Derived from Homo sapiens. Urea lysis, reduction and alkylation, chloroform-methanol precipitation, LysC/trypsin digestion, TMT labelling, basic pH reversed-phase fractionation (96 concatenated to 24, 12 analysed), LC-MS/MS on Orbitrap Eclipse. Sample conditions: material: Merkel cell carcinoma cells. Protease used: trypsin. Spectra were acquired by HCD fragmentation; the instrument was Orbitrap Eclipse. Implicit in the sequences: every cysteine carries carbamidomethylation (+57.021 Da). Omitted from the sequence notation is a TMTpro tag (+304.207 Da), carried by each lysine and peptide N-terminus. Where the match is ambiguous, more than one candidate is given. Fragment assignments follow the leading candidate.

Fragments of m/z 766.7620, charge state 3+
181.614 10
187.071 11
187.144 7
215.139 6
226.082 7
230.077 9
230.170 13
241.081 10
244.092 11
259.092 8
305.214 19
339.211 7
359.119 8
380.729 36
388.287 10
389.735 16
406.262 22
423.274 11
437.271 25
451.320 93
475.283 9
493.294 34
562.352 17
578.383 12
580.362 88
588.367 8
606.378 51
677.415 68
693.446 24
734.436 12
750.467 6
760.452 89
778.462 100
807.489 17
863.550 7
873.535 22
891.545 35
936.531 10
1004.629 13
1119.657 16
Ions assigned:
187.07 int(GE)
187.14 int(TI-CO)
215.14 int(TI)
226.08 int(EN-H2O)
230.08 int(DGG)
241.08 int(EE-H2O)
244.09 int(EN)
259.09 int(EE)
305.21 whole tag
359.12 int(DGGE)
406.26 b1
451.32 y1
475.28 b2-H2O
493.29 b2
562.35 y2-H2O
578.38 a3
580.36 y2
588.37 b3-H2O
606.38 b3
677.42 b4
693.45 y3
750.47 a5
760.45 b5-H2O
778.46 b5
807.49 y4
863.55 a6
873.54 b6-H2O
891.55 b6
936.53 y5
1004.63 b7
1119.66 b8
Best match: TSLATILDGGEENLEK
Certainty: high
Also possible: nothing close
Calculated monoisotopic mass: 2297.2612 Da
Mass error: +1.3 ppm
Intensity explained: 86%
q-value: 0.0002
Protein match: Negative elongation factor C/D (NELFCD, Q8IXH7)
Order not fixed by the main ion series: G9-E11